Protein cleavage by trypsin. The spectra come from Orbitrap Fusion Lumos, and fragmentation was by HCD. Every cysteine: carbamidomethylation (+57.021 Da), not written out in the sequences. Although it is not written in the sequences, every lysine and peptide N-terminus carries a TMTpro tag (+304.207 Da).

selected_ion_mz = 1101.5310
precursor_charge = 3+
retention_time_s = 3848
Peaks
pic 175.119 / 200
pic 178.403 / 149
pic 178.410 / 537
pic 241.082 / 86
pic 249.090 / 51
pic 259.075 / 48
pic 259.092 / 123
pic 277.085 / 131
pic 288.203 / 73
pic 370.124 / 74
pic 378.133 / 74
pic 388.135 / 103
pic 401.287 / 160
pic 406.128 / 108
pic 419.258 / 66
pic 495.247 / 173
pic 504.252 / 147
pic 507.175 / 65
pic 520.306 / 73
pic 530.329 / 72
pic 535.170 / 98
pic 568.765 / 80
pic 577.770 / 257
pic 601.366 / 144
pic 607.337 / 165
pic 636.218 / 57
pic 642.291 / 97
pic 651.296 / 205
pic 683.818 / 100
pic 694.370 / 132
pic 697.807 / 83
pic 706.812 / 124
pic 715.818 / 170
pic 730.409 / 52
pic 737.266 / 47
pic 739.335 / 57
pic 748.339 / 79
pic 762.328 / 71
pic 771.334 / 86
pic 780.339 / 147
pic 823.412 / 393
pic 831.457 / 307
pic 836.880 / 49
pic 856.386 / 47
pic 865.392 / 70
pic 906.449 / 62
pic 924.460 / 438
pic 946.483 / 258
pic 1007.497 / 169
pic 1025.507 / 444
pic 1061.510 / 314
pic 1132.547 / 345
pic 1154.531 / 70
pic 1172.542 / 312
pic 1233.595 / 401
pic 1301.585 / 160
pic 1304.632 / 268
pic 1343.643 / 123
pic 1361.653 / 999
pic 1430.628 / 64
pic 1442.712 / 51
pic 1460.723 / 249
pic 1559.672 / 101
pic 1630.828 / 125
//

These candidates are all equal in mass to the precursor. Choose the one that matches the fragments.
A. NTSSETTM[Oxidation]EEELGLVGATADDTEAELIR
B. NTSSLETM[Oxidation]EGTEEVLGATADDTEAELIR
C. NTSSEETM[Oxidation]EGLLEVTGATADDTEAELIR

Option A. Ion types: b and y; matched: 26 for A, 17 for B and 18 for C.

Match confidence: 99%
Fragment matches:
175.12 y1
241.08 internal EE-18
249.09 internal TM[Oxidation]
259.08 internal M[Oxidation]E-18
259.09 internal EE
277.09 internal M[Oxidation]E
288.20 y2
370.12 internal EEE-18
378.13 internal TM[Oxidation]E
388.14 internal EEE
401.29 y3
406.13 internal M[Oxidation]EE
419.26 b1
507.18 internal TM[Oxidation]EE
520.31 b2
530.33 y4
535.17 internal M[Oxidation]EEE
601.37 y5
607.34 b3
694.37 b4
730.41 y6
823.41 b5
831.46 y7
906.45 b6-18
924.46 b6
946.48 y8
1007.50 b7-18
1025.51 b7
1061.51 y9
1132.55 y10
1154.53 b8-18
1172.54 b8
1233.60 y11
1301.59 b9
1304.63 y12
1343.64 y13-18
1361.65 y13
1430.63 b10
1442.71 y14-18
1460.72 y14
1559.67 b11
1630.83 y16